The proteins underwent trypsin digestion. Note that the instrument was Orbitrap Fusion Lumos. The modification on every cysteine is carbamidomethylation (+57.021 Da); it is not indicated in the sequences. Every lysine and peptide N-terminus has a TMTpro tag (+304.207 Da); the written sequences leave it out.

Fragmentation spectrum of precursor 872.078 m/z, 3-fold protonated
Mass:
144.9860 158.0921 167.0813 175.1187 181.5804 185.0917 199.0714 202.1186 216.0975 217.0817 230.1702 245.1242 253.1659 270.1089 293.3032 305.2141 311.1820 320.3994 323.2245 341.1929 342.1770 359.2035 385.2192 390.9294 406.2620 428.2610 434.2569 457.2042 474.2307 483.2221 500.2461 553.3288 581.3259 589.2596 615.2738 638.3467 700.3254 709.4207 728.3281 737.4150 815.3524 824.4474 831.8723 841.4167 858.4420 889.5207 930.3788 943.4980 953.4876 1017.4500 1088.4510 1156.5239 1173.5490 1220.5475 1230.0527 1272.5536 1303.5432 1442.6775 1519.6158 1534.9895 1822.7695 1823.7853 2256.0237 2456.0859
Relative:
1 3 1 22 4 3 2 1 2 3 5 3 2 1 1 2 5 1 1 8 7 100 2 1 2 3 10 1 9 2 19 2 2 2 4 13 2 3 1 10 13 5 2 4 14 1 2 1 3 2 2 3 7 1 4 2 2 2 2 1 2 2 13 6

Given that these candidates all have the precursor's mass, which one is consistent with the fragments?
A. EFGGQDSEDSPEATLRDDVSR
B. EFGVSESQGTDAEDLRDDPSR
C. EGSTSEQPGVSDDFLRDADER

Option B: EFGVSESQGTDAEDLRDDPSR. In terms of matched b and y ions, the counts are 6 for A, 15 for B and 3 for C.

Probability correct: 99%
Peak identities:
  175.12 y1
  359.20 y3
  474.23 y4
  589.26 y5
  858.44 y7
  1173.55 y10
  1017.45 y19²⁺
  434.26 b1
  581.33 b2
  638.35 b3
  737.42 b4
  824.45 b5
  953.49 b6
  2256.02 b18
  1220.55 b20²⁺
  158.09 y1-NH3
  245.12 y2-NH3
  341.19 y3-H2O
  342.18 y3-NH3
  457.20 y4-NH3
  728.33 y6-NH3
  841.42 y7-NH3
  1156.52 y10-NH3
  406.26 a1
  553.33 a2
  709.42 a4
  167.08 PS-H2O internal
  185.09 PS internal
  199.07 SE-H2O internal
  216.10 SQ internal
  217.08 SE internal
  385.22 DLR internal
  500.25 DLRD internal
  305.21 intact tag